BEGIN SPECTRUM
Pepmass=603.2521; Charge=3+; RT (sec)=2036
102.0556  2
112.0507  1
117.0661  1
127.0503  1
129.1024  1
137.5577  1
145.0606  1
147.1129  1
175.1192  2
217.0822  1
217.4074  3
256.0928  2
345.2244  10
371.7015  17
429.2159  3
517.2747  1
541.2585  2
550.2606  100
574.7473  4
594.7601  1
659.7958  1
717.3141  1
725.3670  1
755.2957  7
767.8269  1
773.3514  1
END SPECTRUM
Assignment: GSETDTDSEIHESASDK
Probability correct: 90%
Molecular formula: C70H110N20O36; Monoisotopic mass: 1806.7392 Da; Cleavages seen: 6 of 16; Protein: Protein PRRC2C (PRRC2C, Q9Y520); Position in protein: 1262-1278; Species: Homo sapiens; Residues whose order the peaks leave open: G1-S2, T6-I10, H11-D16
Peaks accounted for: 147.11 is y1, 773.35 is y7, 659.80 is y12^2+, 717.31 is y13^2+, 767.83 is y14^2+, 145.06 is b2, 129.10 is y1-18, 127.05 is b2-18, 256.09 is b3-18, 117.07 is a2, 102.06 is E immonium

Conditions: Source species: Homo sapiens. The study maps RNA-binding proteins (the RBPome) of primary T helper cells by UV crosslinking followed by oligo-dT RNA interactome capture and orthogonal organic phase separation. This human RNA interactome capture subset compares UV-crosslinked with non-crosslinked CD4+ T cell blasts cultured under TH0 conditions from separate donors, plus one induced regulatory T cell sample. Sample details: material: induced regulatory CD4+ T cells; treatment: UV crosslinking; extract: oligo-dT RNA interactome capture eluate, RNase treated. Protein cleavage by trypsin. The fragmentation method was HCD, and the measurements were made on Q Exactive HF.